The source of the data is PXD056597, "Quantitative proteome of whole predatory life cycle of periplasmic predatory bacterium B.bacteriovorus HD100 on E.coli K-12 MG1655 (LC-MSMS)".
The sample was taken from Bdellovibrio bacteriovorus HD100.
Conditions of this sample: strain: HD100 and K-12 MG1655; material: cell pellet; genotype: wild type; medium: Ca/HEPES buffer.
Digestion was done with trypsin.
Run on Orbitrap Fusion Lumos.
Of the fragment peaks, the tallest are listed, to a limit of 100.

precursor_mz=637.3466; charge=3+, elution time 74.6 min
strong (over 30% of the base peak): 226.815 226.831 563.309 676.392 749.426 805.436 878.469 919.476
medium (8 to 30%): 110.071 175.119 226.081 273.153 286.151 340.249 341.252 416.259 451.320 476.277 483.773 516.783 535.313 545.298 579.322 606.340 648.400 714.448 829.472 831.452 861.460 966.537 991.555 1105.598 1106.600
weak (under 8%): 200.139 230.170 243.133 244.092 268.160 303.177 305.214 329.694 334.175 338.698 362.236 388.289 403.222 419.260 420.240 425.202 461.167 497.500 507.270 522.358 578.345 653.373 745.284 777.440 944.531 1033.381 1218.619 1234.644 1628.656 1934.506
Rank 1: (+304.21)-GNSLENLELGYIQR, probability 0.98
Modified residues: a TMTpro tag on the N-terminus
Molecular formula: C77[13C]7H137N21[15N]2O27
Error: -2.6 ppm
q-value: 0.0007
Source protein: MutT/nudix family protein (Bd0654, Q6MQ33)
Protein positions: 49-62
Taxon: Bdellovibrio bacteriovorus
Fragment matches: 175.119 -> y1, 226.081 -> int EN-H2O, 243.133 -> int LE, 244.092 -> int EN, 286.151 -> y2-NH3, 303.177 -> y2, 305.214 -> tag ion, 334.175 -> int LGY, 362.236 -> b1, 416.259 -> y3, 476.277 -> b2, 535.313 -> a3, 545.298 -> b3-H2O, 563.309 -> b3, 579.322 -> y4, 648.400 -> a4, 676.392 -> b4, 749.426 -> y6, 777.440 -> a5, 805.436 -> b5, 878.469 -> y7, 919.476 -> b6, 991.555 -> y8, 1105.598 -> y9, 1106.600 -> y9 M+1, 1234.644 -> y10